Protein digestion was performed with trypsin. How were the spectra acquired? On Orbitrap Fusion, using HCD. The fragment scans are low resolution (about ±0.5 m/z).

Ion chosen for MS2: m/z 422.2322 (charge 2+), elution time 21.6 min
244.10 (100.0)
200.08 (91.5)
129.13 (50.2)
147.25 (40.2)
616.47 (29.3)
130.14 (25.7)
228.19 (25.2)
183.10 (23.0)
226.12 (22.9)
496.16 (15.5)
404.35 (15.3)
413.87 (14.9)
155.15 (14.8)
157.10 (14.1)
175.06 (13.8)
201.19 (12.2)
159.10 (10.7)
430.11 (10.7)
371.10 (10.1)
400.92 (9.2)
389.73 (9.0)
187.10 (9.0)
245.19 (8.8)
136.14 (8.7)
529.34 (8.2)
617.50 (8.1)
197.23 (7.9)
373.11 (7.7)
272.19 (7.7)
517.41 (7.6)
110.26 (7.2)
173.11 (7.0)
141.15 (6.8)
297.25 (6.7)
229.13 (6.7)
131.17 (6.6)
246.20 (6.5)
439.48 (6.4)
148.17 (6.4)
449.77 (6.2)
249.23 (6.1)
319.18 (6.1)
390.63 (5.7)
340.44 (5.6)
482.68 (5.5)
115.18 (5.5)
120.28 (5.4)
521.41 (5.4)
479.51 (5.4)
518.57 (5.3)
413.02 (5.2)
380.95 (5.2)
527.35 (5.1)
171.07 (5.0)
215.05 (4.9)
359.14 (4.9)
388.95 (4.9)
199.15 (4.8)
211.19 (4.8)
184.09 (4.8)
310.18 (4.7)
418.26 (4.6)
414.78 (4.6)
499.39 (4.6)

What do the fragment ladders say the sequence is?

The neutral mass calculated from the precursor m/z 422.2322 and charge 2+ is 842.450 Da.

y series, C-terminal end first, starting from the mass of water plus a proton (19.018):
y1 147.25: +128.23 = K/Q
y2 244.10: +96.85 = P
y3 359.14: +115.04 = D
y4 430.11: +70.97 = A
y5 529.34: +99.23 = V
y6 616.47: +87.13 = S
Subtract the last y ion from the whole peptide (MH+): 226.99 = possibly A + R, or K/Q + V, or L/I + N (order not shown)

These singly charged ions give only part of the sequence: [226.99]SVADP(K/Q).

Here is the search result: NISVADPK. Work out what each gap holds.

226.99 = NI (calculated 227.127)
The peptide's calculated mass is 842.450 Da.

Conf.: 99%
Peak assignments: 129.13 (y(1)-H2O); 147.25 (y(1)); 200.08 (a(2)); 211.19 (b(2)-NH3); 226.12 (y(2)-H2O); 228.19 (b(2)); 244.10 (y(2)); 297.25 (b(3)-H2O); 359.14 (y(3)); 430.11 (y(4)); 529.34 (y(5)); 616.47 (y(6)); 617.50 (y(6) 13C)